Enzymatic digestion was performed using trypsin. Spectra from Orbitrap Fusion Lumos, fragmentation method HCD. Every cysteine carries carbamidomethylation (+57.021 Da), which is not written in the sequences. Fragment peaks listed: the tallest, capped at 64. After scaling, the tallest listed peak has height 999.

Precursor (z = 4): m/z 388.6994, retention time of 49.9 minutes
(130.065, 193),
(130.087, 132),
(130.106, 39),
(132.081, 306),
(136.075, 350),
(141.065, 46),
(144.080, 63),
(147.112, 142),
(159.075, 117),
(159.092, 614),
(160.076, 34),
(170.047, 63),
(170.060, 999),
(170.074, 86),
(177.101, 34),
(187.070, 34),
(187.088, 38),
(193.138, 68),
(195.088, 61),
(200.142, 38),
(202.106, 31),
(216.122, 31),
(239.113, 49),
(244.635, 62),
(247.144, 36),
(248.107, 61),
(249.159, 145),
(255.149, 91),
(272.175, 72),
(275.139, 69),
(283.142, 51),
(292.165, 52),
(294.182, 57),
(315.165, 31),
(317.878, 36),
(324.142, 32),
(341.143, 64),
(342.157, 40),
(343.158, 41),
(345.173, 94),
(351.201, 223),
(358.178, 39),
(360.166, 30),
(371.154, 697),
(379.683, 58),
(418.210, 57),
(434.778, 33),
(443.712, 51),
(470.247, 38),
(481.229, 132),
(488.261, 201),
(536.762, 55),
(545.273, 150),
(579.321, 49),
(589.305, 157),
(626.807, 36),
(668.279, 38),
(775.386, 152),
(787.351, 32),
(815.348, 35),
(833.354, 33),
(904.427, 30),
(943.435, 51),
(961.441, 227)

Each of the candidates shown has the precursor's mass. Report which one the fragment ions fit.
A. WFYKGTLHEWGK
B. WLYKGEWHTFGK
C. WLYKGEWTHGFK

C (WLYKGEWTHGFK).

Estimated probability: 0.99
Peak identities:
147.112  y1
294.182  y2
351.201  y3
488.261  y4
244.635  y4 2+
589.305  y5
775.386  y6
904.427  y7
961.441  y8
481.229  y8 2+
545.273  y9 2+
626.807  y10 2+
418.210  y10 3+
130.087  y1-NH3
470.247  y4-H2O
379.683  y6-NH3 2+
443.712  y7-H2O 2+
943.435  y8-H2O
536.762  y9-NH3 2+
272.175  a2
159.075  int. GE-CO
187.070  int. GE
195.088  int. HG
239.113  int. TH
292.165  int. YK
315.165  int. KGE
342.157  int. HGF
136.075  immonium Y
159.092  immonium W
160.076  int. GE-CO iso1